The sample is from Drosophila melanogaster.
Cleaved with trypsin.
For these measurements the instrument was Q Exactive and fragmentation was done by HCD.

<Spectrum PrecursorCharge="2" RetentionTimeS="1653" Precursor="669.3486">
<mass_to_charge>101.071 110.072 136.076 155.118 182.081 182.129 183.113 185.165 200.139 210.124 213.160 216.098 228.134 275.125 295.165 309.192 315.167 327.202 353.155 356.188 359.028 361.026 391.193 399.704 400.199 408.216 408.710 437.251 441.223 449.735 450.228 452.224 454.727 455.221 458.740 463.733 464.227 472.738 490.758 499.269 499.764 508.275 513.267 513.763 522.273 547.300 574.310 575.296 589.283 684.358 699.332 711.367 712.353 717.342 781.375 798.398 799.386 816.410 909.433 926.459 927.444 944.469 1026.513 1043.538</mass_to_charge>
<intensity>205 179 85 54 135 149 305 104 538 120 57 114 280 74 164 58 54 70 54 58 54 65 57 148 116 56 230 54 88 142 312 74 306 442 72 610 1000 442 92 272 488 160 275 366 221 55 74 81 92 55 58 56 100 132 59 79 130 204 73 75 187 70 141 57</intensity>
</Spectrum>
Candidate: QVVQHHSQVIY
Confidence: 0.99
Modifications: none | Calculated mass: 1336.6888 Da | Mass error: -4.6 ppm | Share of listed intensity explained: 66% | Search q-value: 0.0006 | Organism: Drosophila melanogaster | Precursor neutral mass: 1336.683 Da | Termini: one end was not made by the enzyme | Stretches of unproven order: Q1-V2, Q4-S7
Labelled peaks: b8-17^2 at 464.227 | b8-18^2 at 463.733 | a2 at 200.139 | b8^2 at 472.738 | b9-17^2 at 513.763 | b2 at 228.134 | b9-18^2 at 513.267 | b7^2 at 408.710 | b9^2 at 522.273 | a1 at 101.071 | b7 at 816.410 | b8-17 at 927.444 | imm(H) at 110.072 | y2 at 295.165 | b7-18^2 at 399.704 | b9-17 at 1026.513 | y1 at 182.081 | b7-17 at 799.386 | b2-18 at 210.124 | b7-17^2 at 400.199 | internal SQ at 216.098 | internal VI-28 at 185.165 | b6-17 at 712.353 | imm(Y) at 136.076 | b5-17 at 575.296 | b7-18 at 798.398 | b8-18 at 926.459 | b5-18 at 574.310 | internal HH at 275.125 | internal HSQV at 452.224 | b8 at 944.469 | b3 at 327.202 | b6-18^2 at 356.188 | b3-18 at 309.192 | b9 at 1043.538 | internal VI at 213.160 | b6-18 at 711.367 | internal SQV at 315.167 | internal HSQ at 353.155 | b4-18 at 437.251